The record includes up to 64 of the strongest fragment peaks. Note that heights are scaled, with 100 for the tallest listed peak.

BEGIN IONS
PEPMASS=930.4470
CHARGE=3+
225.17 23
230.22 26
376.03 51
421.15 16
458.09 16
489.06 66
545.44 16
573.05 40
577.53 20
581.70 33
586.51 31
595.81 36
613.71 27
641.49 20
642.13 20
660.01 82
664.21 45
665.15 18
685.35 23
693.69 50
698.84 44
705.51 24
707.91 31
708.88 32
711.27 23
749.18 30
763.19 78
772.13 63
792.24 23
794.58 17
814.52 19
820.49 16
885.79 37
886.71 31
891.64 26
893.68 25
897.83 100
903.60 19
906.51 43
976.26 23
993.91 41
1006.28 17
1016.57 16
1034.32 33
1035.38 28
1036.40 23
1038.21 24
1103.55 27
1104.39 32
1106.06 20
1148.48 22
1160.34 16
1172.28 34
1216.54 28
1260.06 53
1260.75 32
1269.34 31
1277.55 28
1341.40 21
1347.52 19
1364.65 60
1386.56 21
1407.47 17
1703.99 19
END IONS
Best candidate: (+229.16)-LDSDFNIS(+79.97)SHSELENSSELK(+229.16) [60%] or (+229.16)-LDSDFNISS(+79.97)HSELENSSELK(+229.16) [35%] or (+229.16)-LDS(+79.97)DFNISSHSELENSSELK(+229.16) [5%]
Ions assigned (top candidate):
| m/z | ion |
|---|---|
| 376.03 | y1 |
| 458.09 | b2 |
| 489.06 | y2 |
| 642.13 | b4-H2O |
| 660.01 | b4 |
| 664.21 | b10-H3PO4^2+ |
| 707.91 | b11-H3PO4^2+ |
| 749.18 | y17^3+ |
| 772.13 | b12-H3PO4^2+ |
| 792.24 | y5 |
| 794.58 | y12^2+ |
| 885.79 | y14-H3PO4^2+ |
| 893.68 | b14-H3PO4^2+ |
| 897.83 | parent-H3PO4^3+ |
| 906.51 | y6 |
| 993.91 | b16-H3PO4^2+ |
| 1006.28 | a7 |
| 1016.57 | y16-H3PO4^2+ |
| 1034.32 | b7 |
| 1103.55 | b8-H3PO4 |
| 1148.48 | y8 |
| 1277.55 | y9 |
| 1347.52 | y10-NH3 |
| 1364.65 | y10 |
| 1407.47 | b10-H2O |

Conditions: In terms of species, the sample is from Homo sapiens. The measurements were made on Orbitrap Fusion. Fragment masses are of low resolution, good to about 0.5 m/z.